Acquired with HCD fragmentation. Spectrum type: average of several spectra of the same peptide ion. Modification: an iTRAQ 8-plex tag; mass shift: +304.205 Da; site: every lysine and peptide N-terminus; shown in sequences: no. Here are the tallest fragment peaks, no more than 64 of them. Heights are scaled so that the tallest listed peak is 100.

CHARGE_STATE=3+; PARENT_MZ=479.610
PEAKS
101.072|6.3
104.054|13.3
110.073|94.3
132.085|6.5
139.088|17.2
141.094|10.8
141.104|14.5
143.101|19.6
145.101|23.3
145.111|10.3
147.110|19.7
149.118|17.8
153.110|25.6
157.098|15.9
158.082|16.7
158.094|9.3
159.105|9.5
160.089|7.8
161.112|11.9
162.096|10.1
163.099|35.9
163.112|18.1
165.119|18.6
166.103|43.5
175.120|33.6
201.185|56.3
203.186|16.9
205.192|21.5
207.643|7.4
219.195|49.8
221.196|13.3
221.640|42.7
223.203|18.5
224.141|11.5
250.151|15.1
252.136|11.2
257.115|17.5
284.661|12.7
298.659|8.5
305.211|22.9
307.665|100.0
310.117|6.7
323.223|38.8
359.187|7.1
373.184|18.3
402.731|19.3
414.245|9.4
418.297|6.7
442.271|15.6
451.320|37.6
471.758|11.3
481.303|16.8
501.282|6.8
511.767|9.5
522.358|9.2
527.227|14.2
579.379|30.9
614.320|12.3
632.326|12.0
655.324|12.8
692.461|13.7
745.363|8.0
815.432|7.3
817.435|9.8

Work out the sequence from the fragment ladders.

Neutral mass 1435.808 Da (precursor m/z 479.610, 3+).

From a start of water plus a proton (19.018), the y ions read from the C-terminal end:
y1 451.320: +432.302 = K(+304.21)
y2 522.358: +71.038 = A
y3 579.379: +57.021 = G
y4 692.461: +113.082 = L/I
From the final y ion to the whole peptide (MH+): 744.35 = a stretch of undetermined residues

Stepping through the b ions from the N-terminus, beginning from a proton (1.007):
b1 442.271: +441.264 = H with the terminal +304.21
b3 614.320: +172.049 = a gap that fits D + G (order open)
b4 745.363: +131.043 = M

From these steps alone: H[gap 172.049]MLGAK. I and L are not distinguished.

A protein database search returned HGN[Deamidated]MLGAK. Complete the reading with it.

GN[Deamidated] accounts for the 172.049 gap (calc. 172.048).
Peptide mass: 1435.807 Da (calculated).

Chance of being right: 99%
Peak annotations: Imm-M = 104.05, Imm-H = 110.07, b1++ = 221.64, b2++ = 250.15, b3-H2O++ = 298.66, cleaved tag = 305.21, b3++ = 307.67, b4++ = 373.18, b1 = 442.27, y1 = 451.32, y2 = 522.36, y3 = 579.38, b3 = 614.32, y4 = 692.46, b4 = 745.36